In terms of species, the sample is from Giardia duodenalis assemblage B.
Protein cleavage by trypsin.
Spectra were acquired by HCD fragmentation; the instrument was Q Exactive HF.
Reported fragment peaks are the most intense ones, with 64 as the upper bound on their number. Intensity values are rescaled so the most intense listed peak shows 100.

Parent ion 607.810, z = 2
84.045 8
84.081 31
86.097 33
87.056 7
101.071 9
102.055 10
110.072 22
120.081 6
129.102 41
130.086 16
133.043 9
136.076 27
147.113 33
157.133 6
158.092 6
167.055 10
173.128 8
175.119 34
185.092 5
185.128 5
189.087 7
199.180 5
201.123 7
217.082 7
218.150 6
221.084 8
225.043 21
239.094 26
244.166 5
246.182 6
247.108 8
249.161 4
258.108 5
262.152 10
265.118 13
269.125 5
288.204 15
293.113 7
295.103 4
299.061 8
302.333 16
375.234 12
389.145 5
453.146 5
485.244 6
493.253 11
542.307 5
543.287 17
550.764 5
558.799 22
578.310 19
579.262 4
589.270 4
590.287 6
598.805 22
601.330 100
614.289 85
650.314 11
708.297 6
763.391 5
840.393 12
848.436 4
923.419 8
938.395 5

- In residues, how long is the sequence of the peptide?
  Number of residues: 10.

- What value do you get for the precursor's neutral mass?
  1213.605 Da, i.e. (m/z − 1.00728) × 2.

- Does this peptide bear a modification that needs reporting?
  No.

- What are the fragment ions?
  84.045 imm E-H2O
86.097 imm L/I
87.056 imm N
102.055 a1
158.092 y1-NH3
175.119 y1
269.125 b2-NH3
288.204 y2
375.234 y3
485.244 RNVD internal
543.287 y9²⁺
598.805 precursor-H2O²⁺
601.330 y5
614.289 b5
840.393 b7

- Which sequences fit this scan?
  {"ERNVDPESLR": 0.99}